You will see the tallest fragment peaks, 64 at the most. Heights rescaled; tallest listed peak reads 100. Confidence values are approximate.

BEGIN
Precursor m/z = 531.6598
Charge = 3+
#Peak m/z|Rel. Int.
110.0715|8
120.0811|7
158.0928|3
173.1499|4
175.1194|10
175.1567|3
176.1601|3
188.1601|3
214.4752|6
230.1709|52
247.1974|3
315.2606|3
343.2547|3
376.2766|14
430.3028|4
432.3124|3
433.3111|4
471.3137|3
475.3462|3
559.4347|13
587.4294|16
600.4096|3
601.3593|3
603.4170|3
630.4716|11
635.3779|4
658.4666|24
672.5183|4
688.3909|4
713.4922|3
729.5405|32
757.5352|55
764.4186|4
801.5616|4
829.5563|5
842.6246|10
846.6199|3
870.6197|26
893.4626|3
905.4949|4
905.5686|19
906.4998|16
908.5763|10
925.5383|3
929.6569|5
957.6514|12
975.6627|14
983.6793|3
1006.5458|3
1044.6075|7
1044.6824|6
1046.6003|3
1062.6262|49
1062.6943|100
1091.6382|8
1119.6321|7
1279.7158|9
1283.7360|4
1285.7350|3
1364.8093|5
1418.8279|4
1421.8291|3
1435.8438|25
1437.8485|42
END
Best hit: (+229.16)-K(+229.16)IEEC(+57.02)VK(+229.16)
Assignment confidence: fairly high, 90%
Other contenders: n/a
Modifications: a TMT 6/10/11-plex tag on the N-terminus, a TMT 6/10/11-plex tag on K1, carbamidomethylation on C5 and a TMT 6/10/11-plex tag on K7
Formula: C62[13C]12H128N13[15N]3O19S
Calculated mass: 1591.9576 Da
Error: -0.0 ppm
Matched intensity: 17%
Bond coverage: 6 of 6
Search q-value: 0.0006
Protein: Large ribosomal subunit protein mL66 (MRPS18A, Q9NVS2)
Observed mass: 1591.958 Da
Fragment assignments: whole tag = 230.1709 | y1 = 376.2766 | y2 = 475.3462 | a1 = 559.4347 | b1 = 587.4294 | y3 = 635.3779 | a2 = 672.5183 | y4 = 764.4186 | a3 = 801.5616 | b3 = 829.5563 | y5 = 893.4626 | y6 = 1006.5458

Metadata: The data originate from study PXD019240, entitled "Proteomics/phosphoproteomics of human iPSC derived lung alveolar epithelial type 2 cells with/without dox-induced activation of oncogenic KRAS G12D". The sample was sourced from Homo sapiens. The sample: strain: iPSC line with NKX2-1 GFP and SFTPC tdTomato reporters; material: iPSC-derived alveolar epithelial type 2 cells; genotype: doxycycline-inducible KRAS G12D in AAVS1; extract: whole proteome; tmt mix: doxycycline vs vehicle. Enzymatic digestion was performed using trypsin. Spectra from Q Exactive HF-X. These are deconvoluted peaks, so an ion of higher charge, the precursor included, can appear at its 1+ m/z.